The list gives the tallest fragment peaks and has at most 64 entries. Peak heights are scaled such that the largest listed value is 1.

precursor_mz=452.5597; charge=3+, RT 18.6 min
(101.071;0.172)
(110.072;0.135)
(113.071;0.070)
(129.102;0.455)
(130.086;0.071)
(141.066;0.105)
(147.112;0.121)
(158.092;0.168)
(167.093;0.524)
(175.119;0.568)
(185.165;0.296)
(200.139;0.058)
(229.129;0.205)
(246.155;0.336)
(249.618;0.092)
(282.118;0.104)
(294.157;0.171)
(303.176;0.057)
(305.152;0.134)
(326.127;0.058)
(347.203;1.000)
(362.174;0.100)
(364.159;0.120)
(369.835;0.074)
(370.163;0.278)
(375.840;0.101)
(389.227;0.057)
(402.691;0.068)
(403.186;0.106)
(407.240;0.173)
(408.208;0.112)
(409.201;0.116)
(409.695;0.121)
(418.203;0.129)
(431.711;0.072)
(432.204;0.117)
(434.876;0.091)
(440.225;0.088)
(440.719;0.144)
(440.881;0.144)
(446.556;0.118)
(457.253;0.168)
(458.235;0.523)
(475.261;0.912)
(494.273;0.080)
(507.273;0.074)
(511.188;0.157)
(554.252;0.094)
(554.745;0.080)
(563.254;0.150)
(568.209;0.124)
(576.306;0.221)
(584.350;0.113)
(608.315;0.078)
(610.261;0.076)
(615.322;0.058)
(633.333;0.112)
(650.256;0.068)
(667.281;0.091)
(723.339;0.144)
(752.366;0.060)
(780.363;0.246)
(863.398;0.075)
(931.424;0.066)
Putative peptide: (cam)-LVHSNDGTQTAR, probability 0.60; or LVH(cam)SNDGTQTAR, probability 0.15
Positional isomers that this scan does not fully resolve.
Neutral mass: 1354.657 Da
Explained peaks (top candidate):
(101.071;0.172) (immonium Q)
(110.072;0.135) (immonium H)
(113.071;0.070) (none)
(129.102;0.455) (none)
(130.086;0.071) (none)
(141.066;0.105) (none)
(147.112;0.121) (none)
(158.092;0.168) (y1-NH3)
(167.093;0.524) (none)
(175.119;0.568) (y1)
(185.165;0.296) (none)
(200.139;0.058) (none)
(229.129;0.205) (y2-NH3)
(246.155;0.336) (y2)
(249.618;0.092) (none)
(282.118;0.104) (none)
(294.157;0.171) (none)
(303.176;0.057) (none)
(305.152;0.134) (none)
(326.127;0.058) (none)
(347.203;1.000) (y3)
(362.174;0.100) (b6^2+)
(364.159;0.120) (none)
(369.835;0.074) (none)
(370.163;0.278) (none)
(375.840;0.101) (none)
(389.227;0.057) (b3-H2O)
(402.691;0.068) (none)
(403.186;0.106) (none)
(407.240;0.173) (b3)
(408.208;0.112) (none)
(409.201;0.116) (none)
(409.695;0.121) (none)
(418.203;0.129) (none)
(431.711;0.072) (none)
(432.204;0.117) (b8-H2O^2+)
(434.876;0.091) (none)
(440.225;0.088) (none)
(440.719;0.144) (none)
(440.881;0.144) (none)
(446.556;0.118) (prec-H2O^3+)
(457.253;0.168) (y4-H2O)
(458.235;0.523) (y4-NH3)
(475.261;0.912) (y4)
(494.273;0.080) (b4)
(507.273;0.074) (none)
(511.188;0.157) (none)
(554.252;0.094) (none)
(554.745;0.080) (none)
(563.254;0.150) (none)
(568.209;0.124) (none)
(576.306;0.221) (y5)
(584.350;0.113) (none)
(608.315;0.078) (b5)
(610.261;0.076) (none)
(615.322;0.058) (y6-H2O)
(633.333;0.112) (y6)
(650.256;0.068) (none)
(667.281;0.091) (none)
(723.339;0.144) (b6)
(752.366;0.060) (a7)
(780.363;0.246) (b7)
(863.398;0.075) (b8-H2O)
(931.424;0.066) (y9-H2O)

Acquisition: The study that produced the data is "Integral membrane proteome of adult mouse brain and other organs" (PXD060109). Taxonomy: Mus musculus. Membrane preparations extracted with 100 mM Na2CO3 pH 11, pellets solubilized in ComplexioLyte91, short SDS-PAGE, in-gel tryptic digestion; nanoLC C18 reversed-phase, LTQ Orbitrap XL (also Q Exactive HF-X), label-free quantification. Sample details: genotype: wild type; material: bladder; extract: integral membrane fraction (carbonate-extracted); time: adult. The protease used was trypsin.